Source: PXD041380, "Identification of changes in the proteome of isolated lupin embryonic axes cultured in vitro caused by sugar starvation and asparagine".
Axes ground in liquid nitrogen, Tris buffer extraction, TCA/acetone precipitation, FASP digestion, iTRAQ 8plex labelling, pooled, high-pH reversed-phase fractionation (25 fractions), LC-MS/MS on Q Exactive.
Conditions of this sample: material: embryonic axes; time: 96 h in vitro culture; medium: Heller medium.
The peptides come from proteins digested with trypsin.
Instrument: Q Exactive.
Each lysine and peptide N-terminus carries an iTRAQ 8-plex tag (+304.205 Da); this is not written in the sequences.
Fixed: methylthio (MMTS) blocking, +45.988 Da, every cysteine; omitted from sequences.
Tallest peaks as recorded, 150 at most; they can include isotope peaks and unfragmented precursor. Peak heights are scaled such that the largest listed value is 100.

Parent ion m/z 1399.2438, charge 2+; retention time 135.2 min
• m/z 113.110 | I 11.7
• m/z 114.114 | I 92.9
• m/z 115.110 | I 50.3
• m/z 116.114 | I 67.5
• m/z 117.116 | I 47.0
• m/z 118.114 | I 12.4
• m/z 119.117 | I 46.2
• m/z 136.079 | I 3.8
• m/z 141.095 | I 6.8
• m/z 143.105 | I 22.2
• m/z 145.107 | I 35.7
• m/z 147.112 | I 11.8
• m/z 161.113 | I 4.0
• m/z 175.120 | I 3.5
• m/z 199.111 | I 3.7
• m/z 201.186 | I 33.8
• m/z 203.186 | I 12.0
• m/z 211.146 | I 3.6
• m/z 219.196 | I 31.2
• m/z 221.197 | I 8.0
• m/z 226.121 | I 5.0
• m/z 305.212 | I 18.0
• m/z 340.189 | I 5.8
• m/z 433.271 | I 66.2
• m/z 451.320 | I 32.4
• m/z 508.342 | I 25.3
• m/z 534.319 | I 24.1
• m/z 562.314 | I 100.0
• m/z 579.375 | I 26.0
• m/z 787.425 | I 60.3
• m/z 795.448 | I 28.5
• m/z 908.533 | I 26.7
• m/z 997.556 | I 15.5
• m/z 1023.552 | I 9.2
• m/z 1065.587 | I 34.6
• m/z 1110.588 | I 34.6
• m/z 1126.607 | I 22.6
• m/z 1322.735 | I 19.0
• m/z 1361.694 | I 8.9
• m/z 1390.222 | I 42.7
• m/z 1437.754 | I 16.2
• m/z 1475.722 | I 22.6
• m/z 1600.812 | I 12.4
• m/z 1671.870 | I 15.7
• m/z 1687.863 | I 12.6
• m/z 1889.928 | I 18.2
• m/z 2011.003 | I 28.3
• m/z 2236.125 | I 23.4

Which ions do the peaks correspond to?
451.32 = y1; 508.34 = y2; 579.38 = y3; 795.45 = y5; 908.53 = y6; 1023.55 = y7; 1110.59 = y8; 1322.74 = y10; 1437.75 = y11; 1600.81 = y12; 1671.87 = y13; 2236.13 = y18; 433.27 = b1; 562.31 = b2; 787.43 = b4; 997.56 = b6; 1126.61 = b7; 1475.72 = b10; 1687.86 = b12; 1889.93 = b14; 534.32 = a2; 1390.22 = prec-H2O^2+; 136.08 = imm(Y); 305.21 = whole tag; 113.11 = reporter ion; 114.11 = reporter ion; 115.11 = reporter ion; 116.11 = reporter ion; 117.12 = reporter ion; 118.11 = reporter ion; 119.12 = reporter ion

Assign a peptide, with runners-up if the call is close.
1) QEPQPLEAYDLVSDLSEAGK (99%)

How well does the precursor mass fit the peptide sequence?
The m/z calculates to 1399.2394, so the error is +3.1 ppm.

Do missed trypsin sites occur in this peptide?
There are none.

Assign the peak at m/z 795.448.
m/z 795.448, ion y5, the last 5 residues (SEAGK), charge 1+.

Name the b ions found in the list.
b1, b2, b4, b6, b7, b10, b12 and b14.